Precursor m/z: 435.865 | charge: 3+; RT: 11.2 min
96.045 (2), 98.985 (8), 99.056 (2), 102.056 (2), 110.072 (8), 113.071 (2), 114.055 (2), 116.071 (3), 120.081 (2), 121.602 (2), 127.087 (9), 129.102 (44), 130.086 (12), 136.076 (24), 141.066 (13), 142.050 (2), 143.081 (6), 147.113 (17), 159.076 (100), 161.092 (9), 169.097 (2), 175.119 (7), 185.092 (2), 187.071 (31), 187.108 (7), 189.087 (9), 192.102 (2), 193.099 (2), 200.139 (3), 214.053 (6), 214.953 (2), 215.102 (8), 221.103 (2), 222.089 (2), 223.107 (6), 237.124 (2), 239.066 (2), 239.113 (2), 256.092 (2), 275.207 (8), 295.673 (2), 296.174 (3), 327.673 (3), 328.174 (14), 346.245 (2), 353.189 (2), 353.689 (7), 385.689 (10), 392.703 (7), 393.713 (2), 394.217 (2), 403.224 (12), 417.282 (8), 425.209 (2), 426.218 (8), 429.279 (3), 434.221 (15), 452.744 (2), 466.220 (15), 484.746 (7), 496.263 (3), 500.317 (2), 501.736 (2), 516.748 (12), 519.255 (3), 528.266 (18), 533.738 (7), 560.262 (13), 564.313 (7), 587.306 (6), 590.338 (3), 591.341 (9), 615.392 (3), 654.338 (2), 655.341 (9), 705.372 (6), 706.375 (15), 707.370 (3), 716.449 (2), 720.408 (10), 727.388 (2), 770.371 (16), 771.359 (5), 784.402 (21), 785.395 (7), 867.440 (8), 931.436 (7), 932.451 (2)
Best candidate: DASTM(ox)GYM(ox)AAKK (99%)
Matched intensity: 60%; Protein: Heat shock protein 83 (A0A7M7GKI1); Residues: 613-624; Measured neutral mass: 1304.573 Da; Order not shown by the fragments: D1-A2
Fragment ions:
159.076 a_2
129.102 y_1-H2O
187.071 b_2
136.076 immonium Y
784.402 y_7
528.266 y_10-CH4SO²⁺
147.113 y_1
466.220 y_8²⁺
434.221 y_8-CH4SO²⁺
560.262 y_10²⁺
130.086 y_1-NH3
516.748 y_9²⁺
720.408 y_7-CH4SO
161.092 internal ST-CO
189.087 internal ST
417.282 y_4
867.440 y_8-CH4SO
275.207 y_2
484.746 y_9-CH4SO²⁺
564.313 y_5
931.436 y_8
392.703 y_7²⁺
143.081 internal AA
200.139 internal AK
500.317 y_5-CH4SO
346.245 y_3
727.388 y_6
256.092 b_3-H2O

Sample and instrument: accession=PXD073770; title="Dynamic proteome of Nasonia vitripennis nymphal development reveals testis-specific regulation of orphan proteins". Species: Nasonia vitripennis. Proteomic profiling of heads, legs and testes of Nasonia vitripennis males across four successive pupal stages (white, red-eyed white, bicolor, black nymph), with a focus on testis differentiation. Each tissue and stage was sampled as three independent pools of 64 wasps. The sample was digested using trypsin. The mass spectrometer used for acquisition was Q Exactive HF.